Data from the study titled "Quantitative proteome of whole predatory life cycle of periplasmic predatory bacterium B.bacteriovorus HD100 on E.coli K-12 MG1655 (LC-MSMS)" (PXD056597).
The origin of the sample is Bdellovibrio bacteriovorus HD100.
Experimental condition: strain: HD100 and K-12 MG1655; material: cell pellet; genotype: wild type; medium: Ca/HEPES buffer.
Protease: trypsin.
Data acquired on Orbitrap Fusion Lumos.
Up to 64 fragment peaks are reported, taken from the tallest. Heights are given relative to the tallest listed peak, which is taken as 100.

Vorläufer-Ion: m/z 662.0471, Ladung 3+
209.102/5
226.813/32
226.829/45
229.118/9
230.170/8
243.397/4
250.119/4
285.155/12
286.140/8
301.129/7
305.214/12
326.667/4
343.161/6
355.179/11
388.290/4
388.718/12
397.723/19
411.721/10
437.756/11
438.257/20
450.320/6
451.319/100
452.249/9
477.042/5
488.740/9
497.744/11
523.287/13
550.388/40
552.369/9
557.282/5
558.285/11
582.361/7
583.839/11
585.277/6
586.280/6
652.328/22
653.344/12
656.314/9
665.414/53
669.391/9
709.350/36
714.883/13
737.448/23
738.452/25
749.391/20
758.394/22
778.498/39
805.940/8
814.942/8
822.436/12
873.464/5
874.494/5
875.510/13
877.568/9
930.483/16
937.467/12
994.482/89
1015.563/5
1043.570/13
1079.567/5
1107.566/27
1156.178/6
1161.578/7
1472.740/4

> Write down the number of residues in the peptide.
Number of residues: 13.

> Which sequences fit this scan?
1. [TMTpro]-M[Oxidation]AEGIDGLVLDVK[TMTpro] - confident, 99%

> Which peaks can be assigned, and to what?
* 229.118 = internal-ID
* 286.140 = internal-GID
* 305.214 = intact tag
* 343.161 = internal-GIDG
* 451.319 = y1+
* 452.249 = b1+
* 523.287 = b2+
* 550.388 = y2+
* 652.328 = b3+
* 665.414 = y3+
* 709.350 = b4+
* 778.498 = y4+
* 822.436 = b5+
* 873.464 = b6-CH4SO+
* 877.568 = y5+
* 930.483 = b7-CH4SO+
* 937.467 = b6+
* 994.482 = b7+
* 1043.570 = b8-CH4SO+
* 1079.567 = a8+
* 1107.566 = b8+

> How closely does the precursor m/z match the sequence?
Taking 662.0475 as the calculated m/z, the error equals -0.6 ppm.

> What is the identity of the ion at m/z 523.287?
The ion observed at m/z 523.287 is b2+. It represents the first 2 residues (MA), charge 1+.